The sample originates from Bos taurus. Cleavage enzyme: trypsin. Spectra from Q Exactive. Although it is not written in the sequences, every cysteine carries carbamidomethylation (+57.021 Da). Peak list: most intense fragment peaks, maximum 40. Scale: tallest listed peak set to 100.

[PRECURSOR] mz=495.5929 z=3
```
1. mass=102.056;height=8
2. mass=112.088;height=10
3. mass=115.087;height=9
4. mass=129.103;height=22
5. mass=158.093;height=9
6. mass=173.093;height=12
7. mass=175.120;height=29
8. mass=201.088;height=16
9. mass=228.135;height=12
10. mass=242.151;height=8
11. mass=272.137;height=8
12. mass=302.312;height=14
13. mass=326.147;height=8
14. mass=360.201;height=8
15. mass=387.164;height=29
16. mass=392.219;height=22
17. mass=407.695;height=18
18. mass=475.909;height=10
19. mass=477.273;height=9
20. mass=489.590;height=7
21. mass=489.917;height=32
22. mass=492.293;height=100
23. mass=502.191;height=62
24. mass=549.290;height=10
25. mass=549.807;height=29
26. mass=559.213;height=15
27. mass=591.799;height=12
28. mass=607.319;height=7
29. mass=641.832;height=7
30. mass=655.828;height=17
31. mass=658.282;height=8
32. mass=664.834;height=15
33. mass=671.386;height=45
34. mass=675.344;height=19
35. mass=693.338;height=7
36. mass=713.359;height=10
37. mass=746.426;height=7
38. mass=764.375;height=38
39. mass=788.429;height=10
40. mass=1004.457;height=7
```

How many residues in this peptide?
Length: 13 residues.

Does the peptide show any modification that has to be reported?
Yes, the peptide carries deamidation on N4.

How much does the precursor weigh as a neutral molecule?
1483.757 Da, obtained as 3 × (m/z − 1.00728).

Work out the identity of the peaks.
immonium R-NH3: 112.088
y1-NH3: 158.093
y1: 175.120
b2: 272.137
y3: 360.201
b3: 387.164
b7 2+: 407.695
p-H2O 3+: 489.590
p-NH3 3+: 489.917
y9 2+: 492.293
b4: 502.191
y10 2+: 549.807
b5: 559.213
b11 2+: 591.799
y11 2+: 607.319
b12 2+: 655.828
b6: 658.282
y12 2+: 664.834
y6: 671.386

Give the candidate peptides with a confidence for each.
RDDN[Deamidated]GVRPTIGQR
Certainty: firm
Other candidates: n/a

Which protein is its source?
Metalloendopeptidase (TLL2, F1MF35), residues 324 to 336.

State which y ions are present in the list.
y1, y3, y6, y9, y10, y11 and y12.

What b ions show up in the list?
b2, b3, b4, b5, b6, b7, b11 and b12.